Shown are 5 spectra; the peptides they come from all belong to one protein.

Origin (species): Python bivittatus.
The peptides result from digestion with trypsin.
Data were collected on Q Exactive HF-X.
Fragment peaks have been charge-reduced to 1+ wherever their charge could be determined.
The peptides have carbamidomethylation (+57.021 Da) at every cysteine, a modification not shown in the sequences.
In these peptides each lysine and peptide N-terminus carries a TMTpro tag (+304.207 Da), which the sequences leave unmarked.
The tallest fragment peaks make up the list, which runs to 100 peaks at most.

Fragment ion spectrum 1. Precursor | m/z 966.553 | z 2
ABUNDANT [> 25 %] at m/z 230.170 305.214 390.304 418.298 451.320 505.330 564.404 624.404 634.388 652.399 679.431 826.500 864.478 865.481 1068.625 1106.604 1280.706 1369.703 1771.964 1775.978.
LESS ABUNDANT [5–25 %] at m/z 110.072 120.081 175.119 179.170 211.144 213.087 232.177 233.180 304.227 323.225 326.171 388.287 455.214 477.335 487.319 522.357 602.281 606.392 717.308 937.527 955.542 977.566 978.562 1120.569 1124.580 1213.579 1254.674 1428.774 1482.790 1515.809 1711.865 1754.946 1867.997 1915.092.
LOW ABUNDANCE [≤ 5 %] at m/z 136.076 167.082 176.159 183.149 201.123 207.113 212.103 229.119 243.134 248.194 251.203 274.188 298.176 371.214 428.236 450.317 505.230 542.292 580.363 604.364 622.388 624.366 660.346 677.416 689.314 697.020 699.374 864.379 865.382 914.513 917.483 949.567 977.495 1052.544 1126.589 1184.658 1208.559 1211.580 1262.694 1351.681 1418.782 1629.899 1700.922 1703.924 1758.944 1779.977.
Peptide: LSFPDIEFDIK
Probability correct: 99%
Also possible: nothing close
Ions assigned: immonium F at 120.081, DI-CO internal at 201.123, PD internal at 213.087, DI internal at 229.119, IE internal at 243.134, whole tag at 305.214, PDI internal at 326.171, a1+ at 390.304, b1+ at 418.298, y1+ at 451.320, PDIE internal at 455.214, a2+ at 477.335, b2-H2O+ at 487.319, DIEF internal at 505.230, b2+ at 505.330, y2+ at 564.404, PDIEF internal at 602.281, a3+ at 624.404, b3-H2O+ at 634.388, b3+ at 652.399, y3+ at 679.431, PDIEFD internal at 717.308, y4+ at 826.500, b5+ at 864.478, b5+ iso1 at 865.481, y5-H2O+ at 937.527, a6+ at 949.567, y5+ at 955.542, b6+ at 977.566, b6+ iso1 at 978.562, y6+ at 1068.625, b7+ at 1106.604, y8-H2O+ at 1262.694, y8+ at 1280.706

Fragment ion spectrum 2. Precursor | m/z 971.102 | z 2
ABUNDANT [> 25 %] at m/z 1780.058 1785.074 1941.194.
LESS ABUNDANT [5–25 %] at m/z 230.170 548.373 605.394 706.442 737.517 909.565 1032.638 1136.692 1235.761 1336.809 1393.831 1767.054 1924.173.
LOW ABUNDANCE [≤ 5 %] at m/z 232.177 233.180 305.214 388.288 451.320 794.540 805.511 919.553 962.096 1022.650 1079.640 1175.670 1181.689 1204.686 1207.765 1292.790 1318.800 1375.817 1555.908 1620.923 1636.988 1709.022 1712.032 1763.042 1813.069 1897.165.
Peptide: KGDLNVTGPK
Probability correct: 99%
Also possible: nothing close
Ions assigned: whole tag at 305.214, y1+ at 451.320, y2+ at 548.373, y3+ at 605.394, y4+ at 706.442, b1+ at 737.517, b2+ at 794.540, y5+ at 805.511, b3+ at 909.565, y6+ at 919.553, prec-H2O++ at 962.096, b4+ at 1022.650, y7+ at 1032.638, b5+ at 1136.692, y9+ at 1204.686, a6+ at 1207.765, b6+ at 1235.761, b7-H2O+ at 1318.800, b7+ at 1336.809, b8-H2O+ at 1375.817, b8+ at 1393.831, prec+ at 1941.194

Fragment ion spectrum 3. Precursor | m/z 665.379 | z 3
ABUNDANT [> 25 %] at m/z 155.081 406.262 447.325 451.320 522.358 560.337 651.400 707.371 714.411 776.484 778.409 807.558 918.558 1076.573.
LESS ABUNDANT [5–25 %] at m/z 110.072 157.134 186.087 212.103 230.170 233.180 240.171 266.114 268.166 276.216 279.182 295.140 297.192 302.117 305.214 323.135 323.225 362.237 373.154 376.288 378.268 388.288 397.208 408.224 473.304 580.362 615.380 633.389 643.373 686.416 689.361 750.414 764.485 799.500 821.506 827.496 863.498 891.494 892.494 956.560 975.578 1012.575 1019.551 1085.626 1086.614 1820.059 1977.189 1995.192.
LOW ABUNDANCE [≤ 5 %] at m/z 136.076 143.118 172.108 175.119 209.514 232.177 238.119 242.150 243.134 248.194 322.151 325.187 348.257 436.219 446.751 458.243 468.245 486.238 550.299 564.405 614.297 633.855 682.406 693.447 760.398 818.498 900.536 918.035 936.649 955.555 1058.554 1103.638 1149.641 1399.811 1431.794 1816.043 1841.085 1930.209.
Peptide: TPGM[Oxidation]AIQGPGIEAK
Probability correct: 99%
Also possible: nothing close
Ions assigned: PG internal at 155.081, QG internal at 186.087, GPG internal at 212.103, IQ internal at 242.150, IE internal at 243.134, PGI internal at 268.166, PGM[Oxidation] internal at 302.117, whole tag at 305.214, GPGI internal at 325.187, PGM[Oxidation]A internal at 373.154, a1+ at 378.268, PGIE internal at 397.208, b1+ at 406.262, y1+ at 451.320, PGIEA internal at 468.245, PGM[Oxidation]AI internal at 486.238, y2+ at 522.358, b3+ at 560.337, PGM[Oxidation]AIQ internal at 614.297, y3-H2O+ at 633.389, b4-CH4SO+ at 643.373, y3+ at 651.400, b4-H2O+ at 689.361, b4+ at 707.371, b5-CH4SO+ at 714.411, a5+ at 750.414, b5-H2O+ at 760.398, y4+ at 764.485, b5+ at 778.409, y5+ at 821.506, b6-CH4SO+ at 827.496, a6+ at 863.498, b6+ at 891.494, y6+ at 918.558, b7-CH4SO+ at 955.555, y7+ at 975.578, b8-CH4SO+ at 1012.575, b7+ at 1019.551, b8-H2O+ at 1058.554, b8+ at 1076.573, y8-H2O+ at 1085.626, y8-NH3+ at 1086.614, y8+ at 1103.638

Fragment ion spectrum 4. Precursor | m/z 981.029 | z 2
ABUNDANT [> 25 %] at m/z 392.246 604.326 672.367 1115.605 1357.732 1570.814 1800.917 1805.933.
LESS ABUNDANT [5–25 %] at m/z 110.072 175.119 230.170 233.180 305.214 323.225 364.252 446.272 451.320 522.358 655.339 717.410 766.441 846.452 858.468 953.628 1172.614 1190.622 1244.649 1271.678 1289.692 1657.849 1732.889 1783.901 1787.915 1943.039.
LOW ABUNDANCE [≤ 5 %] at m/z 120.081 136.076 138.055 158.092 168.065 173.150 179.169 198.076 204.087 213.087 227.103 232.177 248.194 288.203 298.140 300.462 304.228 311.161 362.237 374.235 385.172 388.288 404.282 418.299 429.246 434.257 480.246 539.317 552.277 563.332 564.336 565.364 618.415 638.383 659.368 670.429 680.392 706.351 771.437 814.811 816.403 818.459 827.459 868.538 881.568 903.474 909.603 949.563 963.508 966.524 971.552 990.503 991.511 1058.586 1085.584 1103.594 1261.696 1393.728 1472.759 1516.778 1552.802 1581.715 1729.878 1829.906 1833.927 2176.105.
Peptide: SPDLEGSLSVPEASLR
Probability correct: 99%
Also possible: nothing close
Ions assigned: y1-NH3+ at 158.092, y1+ at 175.119, PD internal at 213.087, PE internal at 227.103, y2+ at 288.203, PEA internal at 298.140, whole tag at 305.214, a1+ at 364.252, PEAS internal at 385.172, b1+ at 392.246, y4-NH3+ at 429.246, y4+ at 446.272, b3+ at 604.326, y6-NH3+ at 655.339, y6+ at 672.367, b4+ at 717.410, y7+ at 771.437, a5+ at 818.459, b5+ at 846.452, y8+ at 858.468, b6+ at 903.474, y9+ at 971.552, b7+ at 990.503, y10+ at 1058.586, b8-H2O+ at 1085.584, b8+ at 1103.594, y11+ at 1115.605, b9-H2O+ at 1172.614, b9+ at 1190.622, y12+ at 1244.649, a10+ at 1261.696, b10-H2O+ at 1271.678, b10+ at 1289.692, y13+ at 1357.732, y14+ at 1472.759

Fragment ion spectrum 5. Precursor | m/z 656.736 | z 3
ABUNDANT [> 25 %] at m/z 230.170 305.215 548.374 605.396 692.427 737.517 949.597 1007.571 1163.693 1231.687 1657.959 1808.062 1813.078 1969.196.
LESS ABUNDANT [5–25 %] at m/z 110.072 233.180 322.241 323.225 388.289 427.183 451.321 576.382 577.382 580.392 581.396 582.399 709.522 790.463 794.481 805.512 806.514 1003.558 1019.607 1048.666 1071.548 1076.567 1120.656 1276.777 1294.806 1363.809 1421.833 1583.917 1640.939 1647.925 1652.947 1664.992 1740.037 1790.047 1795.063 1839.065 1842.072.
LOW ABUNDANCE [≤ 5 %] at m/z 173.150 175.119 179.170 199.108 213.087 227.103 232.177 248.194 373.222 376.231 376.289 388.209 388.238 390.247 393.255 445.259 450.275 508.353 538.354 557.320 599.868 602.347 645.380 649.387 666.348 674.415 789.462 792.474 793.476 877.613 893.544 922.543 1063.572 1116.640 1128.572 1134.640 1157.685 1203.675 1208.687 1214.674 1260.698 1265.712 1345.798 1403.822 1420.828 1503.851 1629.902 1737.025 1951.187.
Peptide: KPDVDISGPK
Probability correct: 99%
Also possible: nothing close
Ions assigned: PD internal at 213.087, whole tag at 305.215, PDVD internal at 427.183, y1+ at 451.321, y2+ at 548.374, y3+ at 605.396, y4-H2O+ at 674.415, y4+ at 692.427, a1+ at 709.522, b1+ at 737.517, y5+ at 805.512, b3+ at 949.597, y7+ at 1019.607, b4+ at 1048.666, y8+ at 1134.640, b5+ at 1163.693, y9+ at 1231.687, b6+ at 1276.777, b7-H2O+ at 1345.798, b7+ at 1363.809, b8+ at 1420.828

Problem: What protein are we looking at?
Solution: LOW QUALITY PROTEIN: neuroblast differentiation-associated protein AHNAK-like (LOC103063636, A0A9F5N5L0).